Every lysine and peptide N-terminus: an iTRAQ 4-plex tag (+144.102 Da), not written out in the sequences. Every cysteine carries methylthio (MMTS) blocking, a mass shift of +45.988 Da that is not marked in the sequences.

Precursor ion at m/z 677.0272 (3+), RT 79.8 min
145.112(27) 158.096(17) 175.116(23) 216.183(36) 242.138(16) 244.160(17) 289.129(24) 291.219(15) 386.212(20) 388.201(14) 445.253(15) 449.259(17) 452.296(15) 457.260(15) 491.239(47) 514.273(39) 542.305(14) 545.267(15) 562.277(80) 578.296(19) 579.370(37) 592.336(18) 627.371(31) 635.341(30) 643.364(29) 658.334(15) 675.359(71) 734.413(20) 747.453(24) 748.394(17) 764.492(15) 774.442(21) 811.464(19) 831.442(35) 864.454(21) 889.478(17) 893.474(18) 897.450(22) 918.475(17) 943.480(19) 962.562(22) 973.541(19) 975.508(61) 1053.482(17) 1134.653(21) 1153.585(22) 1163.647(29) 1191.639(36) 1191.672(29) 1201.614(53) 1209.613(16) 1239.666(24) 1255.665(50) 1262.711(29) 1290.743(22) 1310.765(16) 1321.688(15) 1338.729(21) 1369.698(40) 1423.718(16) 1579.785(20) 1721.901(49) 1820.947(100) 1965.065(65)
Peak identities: 175.116 -> y1 | 216.183 -> a1 | 289.129 -> y2-17 | 491.239 -> y5 | 562.277 -> y6 | 643.364 -> b4-17 | 658.334 -> y7-17 | 675.359 -> y7 | 734.413 -> b13^2 | 764.492 -> b6-64 | 774.442 -> y8 | 811.464 -> b6-17 | 831.442 -> y9 | 893.474 -> y18^2 | 918.475 -> y10 | 975.508 -> y11 | 1191.672 -> b11-64 | 1201.614 -> y13 | 1255.665 -> b11 | 1369.698 -> y15
Peptide matches: {"VM(+15.99)LRPAPEGSGVIAGGAMR": 0.99}
Modified residues: oxidation on M2
Share of listed intensity explained: 40%
Bonds covered: 11 of 18

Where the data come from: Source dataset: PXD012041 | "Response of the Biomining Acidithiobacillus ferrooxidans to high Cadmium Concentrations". Organism(s): Acidithiobacillus ferrooxidans ATCC 53993. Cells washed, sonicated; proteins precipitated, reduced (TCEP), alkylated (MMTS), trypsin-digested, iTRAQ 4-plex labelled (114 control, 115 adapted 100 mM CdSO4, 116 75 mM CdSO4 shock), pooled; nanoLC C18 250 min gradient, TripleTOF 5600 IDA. Sample conditions: strain: ATCC 53993; material: cells; itraq mix: control (114), adapted to 100 mM CdSO4 (115), 60 min shock in 75 mM CdSO4 (116). Protease used: trypsin. Instrument: TripleTOF 5600.